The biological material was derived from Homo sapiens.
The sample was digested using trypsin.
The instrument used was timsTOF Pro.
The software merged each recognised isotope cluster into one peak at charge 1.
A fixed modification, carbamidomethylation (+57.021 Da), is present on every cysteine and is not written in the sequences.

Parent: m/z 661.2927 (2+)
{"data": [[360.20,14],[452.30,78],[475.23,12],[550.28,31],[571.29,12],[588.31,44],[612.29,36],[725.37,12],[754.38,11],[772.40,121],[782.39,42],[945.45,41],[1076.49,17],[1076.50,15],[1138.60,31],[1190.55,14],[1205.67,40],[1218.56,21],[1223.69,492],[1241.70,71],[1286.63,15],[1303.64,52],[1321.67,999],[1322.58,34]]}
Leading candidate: MNMYGLHDGQR (strong, 90%)
Calculated mass: 1320.5703 Da
Error: +0.4 ppm
Intensity explained: 8%
Bonds covered: 8 of 10
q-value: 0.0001
Source protein: Tenascin-X (TNXB, P22105)
Protein positions: 1540-1550
Organism: Homo sapiens
Order taken from the database: G9-R11
Annotation: 360.20 y3, 475.23 y4, 612.29 y5, 725.37 y6, 782.39 y7, 945.45 y8, 1076.49 y9, 1190.55 y10